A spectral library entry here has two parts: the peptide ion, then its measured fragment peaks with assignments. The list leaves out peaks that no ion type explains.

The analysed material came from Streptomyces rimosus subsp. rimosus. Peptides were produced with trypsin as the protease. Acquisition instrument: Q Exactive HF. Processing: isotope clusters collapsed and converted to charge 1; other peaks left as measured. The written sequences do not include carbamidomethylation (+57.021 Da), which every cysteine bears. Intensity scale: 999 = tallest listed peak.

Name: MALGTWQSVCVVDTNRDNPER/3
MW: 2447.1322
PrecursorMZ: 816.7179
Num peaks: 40
171.112 31 internal LG
175.091 199 a2
175.120 184 y1
185.128 29 internal AL
203.086 308 b2
242.149 35 internal ALG
288.135 25 internal TW
304.165 30 y2
316.171 48 b3
373.188 25 b4
401.213 41 y3
456.225 23 b5-H2O
498.231 20 y4-NH3
515.258 247 y4
787.374 103 y13++
822.379 21 y14-NH3++
885.921 45 y15-H2O++
900.422 25 y7
967.450 22 b17++
984.444 20 y8-NH3
1001.476 372 y8
1029.467 22 y17-H2O++
1057.992 72 y18-H2O++
1123.542 91 y19++
1159.045 47 y20++
1198.543 36 y10-NH3
1297.601 37 y11-NH3
1314.632 51 y11
1457.637 27 y12-NH3
1474.669 206 y12
1660.774 755 y14
1771.809 233 y15-NH3
1788.834 614 y15
1956.882 63 y16-H2O
1974.915 838 y16
2058.935 22 y17-NH3
2075.964 274 y17
2115.962 165 y18-NH3
2132.983 999 y18
2228.028 91 y19-H2O
Estimated confidence: firm

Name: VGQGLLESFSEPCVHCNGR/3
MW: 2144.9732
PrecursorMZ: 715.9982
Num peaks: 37
157.098 63 b2
171.113 45 internal GL
175.120 82 y1
186.088 58 internal GQ
199.072 30 internal ES-H2O
199.181 37 internal LL-CO
207.113 44 internal SF-CO
215.140 28 internal LE-CO
217.082 38 internal ES
227.176 32 internal LL
232.141 18 y2
235.107 37 internal SF
243.110 50 internal GQG
243.135 51 internal LE
284.197 50 internal GLL
285.157 44 b3
299.173 38 internal QGL
322.141 36 y5++
330.168 31 internal LES
342.180 27 b4
346.185 31 y3
438.237 18 b5-NH3
506.214 112 y4
555.733 35 y9-H2O++
643.273 215 y5
681.791 44 y11++
742.345 72 y6
902.366 47 y7
982.389 18 y8-NH3
999.426 999 y8
1128.473 41 y9
1215.501 186 y10
1362.577 40 y11
1449.604 197 y12
1560.632 48 y13-H2O
1578.641 65 y13
1691.733 69 y14
Estimated confidence: firm

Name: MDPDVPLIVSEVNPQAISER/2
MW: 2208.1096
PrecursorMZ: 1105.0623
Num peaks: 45
169.135 13 internal VP-CO
175.120 55 y1
183.150 41 internal PL-CO
185.093 19 internal DP-CO
197.129 18 internal VP
200.103 11 internal QA
201.124 16 internal IS
211.145 101 internal PL
213.088 209 internal DP
219.081 11 a2
229.119 24 internal EV
247.076 48 b2
312.156 162 internal PDV
324.229 111 internal PLI
328.115 52 internal DPD
391.195 62 y3
409.212 14 internal PDVP
423.298 54 internal VPLI
427.183 47 internal DPDV
459.156 86 b4
504.279 25 y4
522.293 39 internal PDVPL
530.231 48 a5
558.224 176 b5
575.317 21 y5
635.381 29 internal PDVPLI
639.373 15 internal PLIVSE
783.405 19 y7-NH3
800.429 158 y7
826.464 24 y15++
853.456 15 a8
881.446 41 b8
897.449 12 y8-NH3
914.472 145 y8
980.513 17 b9
1013.543 117 y9
1142.583 75 y10
1211.608 14 y11-H2O
1229.616 363 y11
1328.684 416 y12
1441.767 157 y13
1554.863 54 y14
1634.870 22 y15-NH3
1651.907 999 y15
1750.965 13 y16
Estimated confidence: firm